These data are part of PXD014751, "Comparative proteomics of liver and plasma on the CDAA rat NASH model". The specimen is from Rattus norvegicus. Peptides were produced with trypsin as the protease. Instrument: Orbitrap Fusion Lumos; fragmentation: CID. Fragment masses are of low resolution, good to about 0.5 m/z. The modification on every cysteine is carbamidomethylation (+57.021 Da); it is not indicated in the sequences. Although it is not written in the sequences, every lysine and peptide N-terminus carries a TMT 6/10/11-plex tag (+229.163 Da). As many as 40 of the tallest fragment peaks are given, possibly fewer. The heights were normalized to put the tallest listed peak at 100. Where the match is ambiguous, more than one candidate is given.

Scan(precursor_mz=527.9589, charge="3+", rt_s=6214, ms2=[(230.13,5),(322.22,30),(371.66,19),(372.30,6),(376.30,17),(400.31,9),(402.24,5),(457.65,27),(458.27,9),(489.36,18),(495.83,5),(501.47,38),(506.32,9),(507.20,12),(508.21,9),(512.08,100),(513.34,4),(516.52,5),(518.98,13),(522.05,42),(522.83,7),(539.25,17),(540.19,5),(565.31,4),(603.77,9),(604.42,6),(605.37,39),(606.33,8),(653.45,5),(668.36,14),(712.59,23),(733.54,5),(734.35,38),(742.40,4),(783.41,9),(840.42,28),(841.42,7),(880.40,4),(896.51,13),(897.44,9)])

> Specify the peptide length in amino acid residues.
9 residues in total.

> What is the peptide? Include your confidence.
YLVHGDEYK (prob. 99%)

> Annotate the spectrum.
371.66 b4 2+; 376.30 y1; 400.31 b5 2+; 457.65 b6 2+; 489.36 y6 2+; 506.32 b2; 513.34 b7-H2O 2+; 539.25 y2 or y7 2+; 603.77 b8 2+; 605.37 b3; 606.33 b3 isotope; 668.36 y3; 742.40 b4; 783.41 y4; 840.42 y5; 841.42 y5 isotope; 896.51 b6-H2O; 897.44 b6-H2O isotope

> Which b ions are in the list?
b2, b3, b4, b5, b6 and b8.

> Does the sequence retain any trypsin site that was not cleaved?
It has none.

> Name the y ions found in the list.
y1, y3, y4, y5 and y6.